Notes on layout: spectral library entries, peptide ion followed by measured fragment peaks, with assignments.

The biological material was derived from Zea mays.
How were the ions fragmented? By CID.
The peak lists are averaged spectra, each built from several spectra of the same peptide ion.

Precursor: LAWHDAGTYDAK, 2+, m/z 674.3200
479.252 12
489.211 64 y9++
508.260 29 b4
582.250 79 y10++
597.283 13 y5
617.768 42 y11++
623.286 25 b5
654.301 34 y6
694.320 19 b6
725.338 49 y7
760.276 23
840.361 100 y8
852.388 13 b8
869.469 20
927.397 26
946.363 12
977.419 67 y9
1040.485 25
1130.473 28 b10
1163.494 15 y10
Chance of being right: 0.99

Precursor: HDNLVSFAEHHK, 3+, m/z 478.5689
253.088 12 b2
266.156 9 y2-H2O
284.167 16 y2
294.176 14
338.140 7 int AEH
349.119 19 b3-H2O
367.128 48 b3
404.161 6 int EHH
421.224 18 y3
435.715 11
452.216 38 a4
475.195 9 int AEHH
480.212 100 b4
535.241 12
544.244 11
550.263 21 y4
551.280 14 a5
570.282 17
572.237 14
579.278 28 b5
594.268 9
603.289 10 y5-H2O
612.264 8
621.300 54 y5
648.298 29 b6-H2O
659.365 13
664.284 29
666.310 28 b6
681.300 13
683.298 12
698.377 11
709.295 14
727.302 10
768.366 31 y6
788.415 11
795.364 7 b7-H2O
811.348 10
813.395 15
837.387 9 y7-H2O
842.431 9
855.398 73 y7
859.456 10
870.423 10
954.464 7 y8
Chance of being right: 0.99

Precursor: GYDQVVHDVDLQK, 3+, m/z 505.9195
193.094 11 a2
227.062 11
245.090 6
258.139 12 y2-NH3
343.152 16 int DQV
422.217 6
442.218 11 int DQVV
468.186 5
477.261 15 y8++
503.278 12 y4
504.273 6 y4 isotope
526.784 9 y9++
529.202 6
566.253 9
580.269 15
581.801 6 y10-H2O++
582.302 19 y10-NH3++
585.322 7 y5-NH3
586.265 3
590.813 8 y10++
596.300 7
602.338 5 y5
611.320 13
639.317 11 y11-H2O++
639.812 15 y11-NH3++
645.284 10 b6-NH3
648.323 100 y11++
665.316 8
668.314 10
673.233 4
678.284 8
694.308 10
700.331 5 y6-NH3
708.326 11
709.300 9
717.368 30 y6
738.277 8
756.290 8
759.357 4
776.364 6
779.401 5
854.426 47 y7
908.393 31
953.497 28 y8
955.507 7
963.484 7
1021.481 7
1022.488 12
1038.516 4
1052.564 6 y9
1149.541 5
Chance of being right: 0.99